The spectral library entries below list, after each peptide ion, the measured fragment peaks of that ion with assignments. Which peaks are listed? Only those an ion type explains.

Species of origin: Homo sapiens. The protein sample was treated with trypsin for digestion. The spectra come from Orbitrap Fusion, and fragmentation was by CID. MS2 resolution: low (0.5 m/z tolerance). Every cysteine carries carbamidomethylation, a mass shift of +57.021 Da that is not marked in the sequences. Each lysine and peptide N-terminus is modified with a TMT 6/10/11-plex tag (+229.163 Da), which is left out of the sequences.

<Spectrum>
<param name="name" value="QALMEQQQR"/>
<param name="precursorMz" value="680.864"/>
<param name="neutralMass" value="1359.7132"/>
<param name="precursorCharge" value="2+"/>
<productMz>671.99 1003.59 802.29 542.34 559.30 673.31 429.26 358.27 819.17 930.36 932.21 1058.33 330.34 656.21 688.27 514.47 820.09</productMz>
<RelativeIntensity>100.0 81.1 80.3 72.9 57.5 37.2 34.0 33.7 33.1 32.0 30.5 22.1 18.3 13.7 12.1 10.7 10.1</RelativeIntensity>
<assignment>"parent-H2O++" "y8+" "b5+" "b3+" "y4+" "b4+" "b2+" "b1+" "y6+" "b6+" "y7+" "b7+" "a1+" "b4-NH3+" "y5+" "a3+" "y6+ isotope"</assignment>
</Spectrum>
Confidence: almost certain, 99%

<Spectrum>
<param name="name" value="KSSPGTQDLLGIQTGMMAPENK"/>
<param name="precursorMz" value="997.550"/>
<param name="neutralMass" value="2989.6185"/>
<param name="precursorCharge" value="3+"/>
<productMz>1138.33 716.36 1102.51 828.90 943.38 1106.25 892.31 771.95 1037.01 787.24 717.38 630.34 1207.33 1208.33 1335.56 1107.21 1049.21 1251.17</productMz>
<RelativeIntensity>100.0 63.8 50.2 42.9 33.0 31.0 29.4 29.2 29.0 28.6 22.0 20.3 18.6 15.9 15.7 15.2 13.3 12.1</RelativeIntensity>
<assignment>"b18++" "y4+" "b17++" "b12++" "b14++" "y8+" "b13++" "b11++" "b16++" "y5+" "y4+ isotope" "b8++" "y9+" "y9+ isotope" "y10+" "y8+ isotope" "y7+" "b20++"</assignment>
</Spectrum>
Confidence: almost certain, 99%